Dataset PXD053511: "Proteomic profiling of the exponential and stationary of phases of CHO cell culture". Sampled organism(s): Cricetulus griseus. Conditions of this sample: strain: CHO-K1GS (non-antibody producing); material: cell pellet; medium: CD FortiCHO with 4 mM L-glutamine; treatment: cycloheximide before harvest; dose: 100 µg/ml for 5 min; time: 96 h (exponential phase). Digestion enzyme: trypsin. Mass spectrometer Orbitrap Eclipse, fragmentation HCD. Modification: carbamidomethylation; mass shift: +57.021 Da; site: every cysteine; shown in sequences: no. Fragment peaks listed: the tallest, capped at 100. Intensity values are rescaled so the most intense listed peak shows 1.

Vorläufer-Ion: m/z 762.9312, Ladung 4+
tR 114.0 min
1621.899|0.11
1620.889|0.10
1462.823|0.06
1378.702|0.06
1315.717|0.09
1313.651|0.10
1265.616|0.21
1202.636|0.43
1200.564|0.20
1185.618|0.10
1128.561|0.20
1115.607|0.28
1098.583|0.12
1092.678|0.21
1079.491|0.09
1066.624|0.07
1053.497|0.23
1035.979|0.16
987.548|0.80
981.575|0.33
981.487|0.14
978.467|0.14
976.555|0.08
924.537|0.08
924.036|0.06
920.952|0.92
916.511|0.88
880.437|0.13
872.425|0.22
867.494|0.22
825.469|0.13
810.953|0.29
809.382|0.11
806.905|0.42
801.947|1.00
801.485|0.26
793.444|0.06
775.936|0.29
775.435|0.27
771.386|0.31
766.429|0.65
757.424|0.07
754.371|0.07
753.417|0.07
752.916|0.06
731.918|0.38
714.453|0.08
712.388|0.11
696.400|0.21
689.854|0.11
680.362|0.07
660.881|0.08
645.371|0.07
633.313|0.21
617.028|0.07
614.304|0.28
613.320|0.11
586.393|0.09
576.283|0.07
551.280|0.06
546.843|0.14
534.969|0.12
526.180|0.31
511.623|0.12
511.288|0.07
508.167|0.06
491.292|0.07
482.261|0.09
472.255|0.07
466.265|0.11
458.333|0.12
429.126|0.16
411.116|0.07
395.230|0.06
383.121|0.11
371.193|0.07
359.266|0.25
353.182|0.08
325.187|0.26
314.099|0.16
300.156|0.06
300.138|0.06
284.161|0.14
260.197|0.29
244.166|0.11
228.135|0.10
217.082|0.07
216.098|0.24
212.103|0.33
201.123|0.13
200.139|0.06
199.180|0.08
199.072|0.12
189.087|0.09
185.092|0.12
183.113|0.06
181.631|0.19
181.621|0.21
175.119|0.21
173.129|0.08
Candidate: SPVSIEVLRPLEAASAILSQADSQQVVLK
Reliability: 0.99
Chemical formula: C134H230N36O44 | Precursor error: +3.0 ppm | Share of listed intensity explained: 53% | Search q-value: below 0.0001 | Source protein: Guanine nucleotide-binding protein-like 3 (Gnl3, A0A3L7GUZ0) | Position in protein: 319-347 | Organism: Cricetulus griseus | Order taken from the database: S1-P2, I5-E6, P10-E12, L28-K29
What each peak is: 801.947 = b16-H2O^2 | 916.511 = y8 | 987.548 = y9 | 766.429 = b15-H2O^2 | 1202.636 = y11 | 731.918 = b14^2 | 981.575 = b9 | 810.953 = b16^2 | 260.197 = y2 | 775.936 = b15^2+i | 1115.607 = y10 | 775.435 = b15^2 | 801.485 = y7 | 359.266 = y3 | 216.098 = SQ internal | 867.494 = b17^2 | 696.400 = b13^2 | 284.161 = b3 | 201.123 = SI internal | 825.469 = b8 | 1098.583 = y10-NH3 | 458.333 = y4 | 185.092 = b2 | 466.265 = b5-H2O | 1621.899 = b16+i | 712.388 = b7 | 613.320 = b6 | 1620.889 = b16 | 228.135 = QV internal | 1185.618 = y11-NH3 | 1315.717 = y12 | 586.393 = y5 | 482.261 = PLEAA internal | 924.537 = b18^2+i | 353.182 = b4-H2O | 660.881 = b12^2 | 714.453 = y6 | 173.129 = SI-CO internal | 491.292 = b9^2 | 371.193 = b4 | 183.113 = SI-H2O internal | 924.036 = b18^2 | 1462.823 = b14 | 200.139 = QV-CO internal
Probably mixed in: ESDDPMAYIHFTAEGEVTFK/3 at m/z 763.01, with 217.082 = b2 | 395.230 = y3 | 680.362 = y6 | 880.437 = y8 | 981.487 = y9 | 1128.561 = y10 | 1265.616 = y11 | 1378.702 = y12